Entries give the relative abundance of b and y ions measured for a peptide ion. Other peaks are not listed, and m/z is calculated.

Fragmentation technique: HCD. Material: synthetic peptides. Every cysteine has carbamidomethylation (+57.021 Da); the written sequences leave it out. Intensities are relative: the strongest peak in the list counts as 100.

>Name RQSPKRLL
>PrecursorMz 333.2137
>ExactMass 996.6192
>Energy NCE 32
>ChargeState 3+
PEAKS
• (285.167 | 100) b(2)
• (529.382 | 92) y(4)
• (372.199 | 85) b(3)
• (626.435 | 61) y(5)
• (401.287 | 54) y(3)
• (313.721 | 26) y(5)^2+
• (377.228 | 23) b(6)^2+
• (597.347 | 12) b(5)
• (132.102 | 11) y(1)
• (713.467 | 10) y(6)
• (469.252 | 5) b(4)
• (841.525 | 5) y(7)
• (357.237 | 4) y(6)^2+
• (433.770 | 4) b(7)^2+
• (245.186 | 3) y(2)
• (186.603 | 2) b(3)^2+
• (299.177 | 2) b(5)^2+
• (421.266 | 2) y(7)^2+

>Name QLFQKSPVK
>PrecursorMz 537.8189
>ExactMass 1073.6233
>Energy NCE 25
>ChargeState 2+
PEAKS
• (833.488 | 100) y(7)
• (147.113 | 67) y(1)
• (242.150 | 50) b(2)
• (430.266 | 50) y(4)
• (343.234 | 33) y(3)
• (417.248 | 33) y(7)^2+
• (558.361 | 33) y(5)
• (686.420 | 33) y(6)
• (389.218 | 17) b(3)
• (473.790 | 17) y(8)^2+

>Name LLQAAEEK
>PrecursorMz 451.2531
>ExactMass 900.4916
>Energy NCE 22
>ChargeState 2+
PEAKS
• (675.331 | 100) y(6)
• (227.175 | 42) b(2)
• (547.272 | 31) y(5)
• (338.169 | 15) y(6)^2+
• (788.415 | 15) y(7)
• (355.234 | 9) b(3)
• (394.711 | 9) y(7)^2+
• (476.235 | 7) y(4)
• (276.155 | 5) y(2)
• (405.198 | 2) y(3)
• (426.271 | 2) b(4)
• (147.113 | 1) y(1)

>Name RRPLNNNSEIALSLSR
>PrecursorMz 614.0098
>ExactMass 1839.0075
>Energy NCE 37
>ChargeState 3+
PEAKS
• (646.388 | 100) y(6)
• (541.279 | 79) b(9)^2+
• (633.339 | 58) b(11)^2+
• (759.472 | 56) y(7)
• (175.119 | 46) y(1)
• (575.351 | 46) y(5)
• (462.267 | 44) y(4)
• (733.397 | 29) b(13)^2+
• (597.821 | 27) b(10)^2+
• (888.515 | 25) y(8)
• (975.547 | 23) y(9)
• (689.881 | 19) b(12)^2+
• (433.241 | 15) b(7)^2+
• (375.235 | 12) y(3)
• (476.757 | 12) b(8)^2+
• (376.220 | 11) b(6)^2+
• (157.108 | 10) b(2)^2+
• (833.455 | 10) b(15)^2+
• (842.460 | 10) y(15)^2+
• (1089.590 | 9) y(10)
• (262.151 | 8) y(2)
• (789.939 | 7) b(14)^2+
• (313.210 | 6) b(2)
• (319.198 | 5) b(5)^2+
• (1203.633 | 5) y(11)
• (715.884 | 4) y(13)^2+
• (262.177 | 3) b(4)^2+
• (637.389 | 3) b(5)
• (764.410 | 3) y(14)^2+
• (1081.550 | 3) b(9)
• (1317.676 | 3) y(12)
• (1527.812 | 3) y(14)
• (523.346 | 2) b(4)
• (751.432 | 2) b(6)

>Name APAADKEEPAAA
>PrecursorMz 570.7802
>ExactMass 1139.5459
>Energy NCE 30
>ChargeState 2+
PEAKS
• (490.738 | 100) b(10)^2+
• (535.262 | 85) y(11)^2+
• (169.097 | 65) b(2)
• (526.256 | 60) b(11)^2+
• (812.378 | 56) b(8)
• (972.463 | 51) y(10)
• (161.092 | 48) y(2)
• (240.134 | 45) b(3)
• (455.219 | 45) b(9)^2+
• (980.468 | 44) b(10)
• (329.182 | 32) y(4)
• (901.426 | 24) y(9)
• (830.389 | 23) y(8)
• (311.171 | 10) b(4)
• (909.431 | 10) b(9)
• (683.336 | 9) b(7)
• (426.198 | 7) b(5)

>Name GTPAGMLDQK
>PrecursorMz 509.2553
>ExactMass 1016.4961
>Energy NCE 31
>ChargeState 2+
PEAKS
• (430.221 | 100) y(8)^2+
• (691.344 | 35) y(6)
• (762.381 | 28) y(7)
• (859.434 | 22) y(8)
• (275.171 | 18) y(2)
• (159.076 | 10) b(2)
• (503.282 | 6) y(4)
• (147.113 | 5) y(1)
• (390.198 | 5) y(3)
• (634.323 | 3) y(5)
• (256.129 | 1) b(3)
• (327.166 | 1) b(4)

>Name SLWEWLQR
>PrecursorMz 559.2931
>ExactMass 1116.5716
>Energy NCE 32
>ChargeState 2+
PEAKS
• (917.463 | 100) y(6)
• (602.341 | 81) y(4)
• (731.383 | 76) y(5)
• (416.262 | 25) y(3)
• (201.123 | 21) b(2)
• (175.119 | 18) y(1)
• (303.178 | 16) y(2)
• (459.235 | 9) y(6)^2+
• (387.203 | 8) b(3)
• (516.245 | 5) b(4)
• (702.325 | 1) b(5)